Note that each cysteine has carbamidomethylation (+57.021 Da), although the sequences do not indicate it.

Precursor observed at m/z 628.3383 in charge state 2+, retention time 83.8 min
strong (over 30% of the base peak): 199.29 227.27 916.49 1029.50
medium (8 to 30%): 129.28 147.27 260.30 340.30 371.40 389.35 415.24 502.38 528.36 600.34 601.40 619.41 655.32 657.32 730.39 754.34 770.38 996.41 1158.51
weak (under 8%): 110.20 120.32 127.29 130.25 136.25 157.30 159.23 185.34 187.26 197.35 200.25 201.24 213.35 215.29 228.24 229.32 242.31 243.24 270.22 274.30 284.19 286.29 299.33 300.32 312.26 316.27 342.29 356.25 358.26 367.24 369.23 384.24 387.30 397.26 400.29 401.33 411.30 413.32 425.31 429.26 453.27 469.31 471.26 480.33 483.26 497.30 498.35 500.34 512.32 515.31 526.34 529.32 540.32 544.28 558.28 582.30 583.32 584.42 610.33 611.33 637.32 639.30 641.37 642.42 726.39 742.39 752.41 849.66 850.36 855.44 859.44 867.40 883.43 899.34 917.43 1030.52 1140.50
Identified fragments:
- 147.27: y1
- 260.30: y2
- 389.35: y3
- 502.38: y4
- 601.40: y5
- 730.39: y6
- 859.44: y7
- 916.49: y8
- 1029.50: y9
- 1158.51: y10
- 227.27: b2
- 340.30: b3
- 397.26: b4
- 526.34: b5
- 655.32: b6
- 754.34: b7
- 867.40: b8
- 996.41: b9
- 129.28: y1-H2O
- 583.32: y5-H2O
- 637.32: b6-H2O
- 199.29: a2
- 312.26: a3
- 369.23: a4
- 619.41: p-H2O^2+
- 917.43: y8 M+1
- 1030.52: y9 M+1
Candidates:
1) PEIGEEVIEIK (90%)
Mods: none | Molecular formula: C56H94N12O20 | Monoisotopic mass: 1254.6707 Da | Mass error: -6.9 ppm | Bond coverage: 10 of 10 | Precursor neutral mass: 1254.662 Da | Specificity: one end was not made by the enzyme | Residues whose order the peaks leave open: none

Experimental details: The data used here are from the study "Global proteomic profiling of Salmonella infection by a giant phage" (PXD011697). In terms of species, the sample is from Salmonella phage SPN3US. Sample details: material: cells; medium: M9CA medium with glucose. Digestion protease: trypsin. MS instrument: Orbitrap Fusion Lumos. Fragment masses are of low resolution, good to about 0.5 m/z.